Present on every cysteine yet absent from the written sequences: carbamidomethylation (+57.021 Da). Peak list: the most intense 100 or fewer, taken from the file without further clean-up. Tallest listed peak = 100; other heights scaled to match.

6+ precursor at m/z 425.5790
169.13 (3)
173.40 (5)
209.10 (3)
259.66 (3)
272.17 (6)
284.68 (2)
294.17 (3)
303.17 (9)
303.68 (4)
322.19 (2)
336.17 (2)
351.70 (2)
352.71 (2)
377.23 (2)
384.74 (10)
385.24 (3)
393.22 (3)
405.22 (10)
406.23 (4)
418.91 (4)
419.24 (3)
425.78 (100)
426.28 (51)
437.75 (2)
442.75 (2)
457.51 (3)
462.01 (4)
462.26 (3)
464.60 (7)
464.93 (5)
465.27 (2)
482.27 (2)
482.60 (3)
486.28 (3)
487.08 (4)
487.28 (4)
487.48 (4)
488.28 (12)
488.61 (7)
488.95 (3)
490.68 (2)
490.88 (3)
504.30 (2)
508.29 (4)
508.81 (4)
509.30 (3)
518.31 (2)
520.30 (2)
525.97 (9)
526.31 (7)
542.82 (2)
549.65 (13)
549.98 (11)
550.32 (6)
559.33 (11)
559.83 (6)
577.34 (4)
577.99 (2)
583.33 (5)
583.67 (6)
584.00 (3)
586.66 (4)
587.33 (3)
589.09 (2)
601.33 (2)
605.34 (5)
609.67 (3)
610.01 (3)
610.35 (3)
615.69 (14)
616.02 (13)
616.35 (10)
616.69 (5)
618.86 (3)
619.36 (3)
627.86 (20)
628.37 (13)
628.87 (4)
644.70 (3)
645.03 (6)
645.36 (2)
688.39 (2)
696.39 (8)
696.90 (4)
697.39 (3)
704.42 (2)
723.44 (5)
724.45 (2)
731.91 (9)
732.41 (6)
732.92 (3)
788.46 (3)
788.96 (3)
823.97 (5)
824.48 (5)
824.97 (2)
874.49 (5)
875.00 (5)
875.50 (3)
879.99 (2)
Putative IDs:
  VPVAHLSPTALAHHTHRPILQPR 99%
Calculated monoisotopic mass: 2547.4299 Da | Cleavages seen: 12 of 22 | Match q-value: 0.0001 | Taxon: Ferrimicrobium acidiphilum
Fragment assignments:
272.17,y2
508.81,y8++
559.33,y9++
627.86,y10++
418.91,y10+++
696.39,y11++
464.60,y11+++
731.91,y12++
488.28,y12+++
788.46,y13++
525.97,y13+++
823.97,y14++
549.65,y14+++
874.49,y15++
583.33,y15+++
615.69,y16+++
644.70,y17+++
504.30,b5
704.42,b7
352.71,b7++
487.28,b10++
618.86,y10-H2O++
486.28,b5-H2O
442.75,b9-H2O++
169.13,a2
209.10,int. AH
294.17,int. HR
322.19,int. AHL
405.22,int. PVAH
518.31,int. PVAHL
605.34,int. PVAHLS
406.23,int. PVAH 13C
419.24,y10+++ 13C
464.93,y11+++ 13C
465.27,y11+++ 13C2
488.61,y12+++ 13C
488.95,y12+++ 13C2
509.30,y8++ 13C
526.31,y13+++ 13C
549.98,y14+++ 13C
550.32,y14+++ 13C2
559.83,y9++ 13C
583.67,y15+++ 13C
584.00,y15+++ 13C2
616.02,y16+++ 13C
616.35,y16+++ 13C2
616.69,y16+++ 13C3
619.36,y10-H2O++ 13C
628.37,y10++ 13C
628.87,y10++ 13C2
645.03,y17+++ 13C
645.36,y17+++ 13C2
696.90,y11++ 13C
697.39,y11++ 13C2
732.41,y12++ 13C
732.92,y12++ 13C2
788.96,y13++ 13C
824.48,y14++ 13C
824.97,y14++ 13C2

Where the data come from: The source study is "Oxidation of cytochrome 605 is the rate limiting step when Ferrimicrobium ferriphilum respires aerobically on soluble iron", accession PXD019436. The sample analysed here came from Ferrimicrobium acidiphilum DSM 19497. Recorded for this sample: run type: fraction series; strain: DSM 19497; material: cells; fraction: basic reverse phase fraction 04. Peptides were produced with trypsin as the protease. The spectra come from Orbitrap Fusion, and fragmentation was by HCD.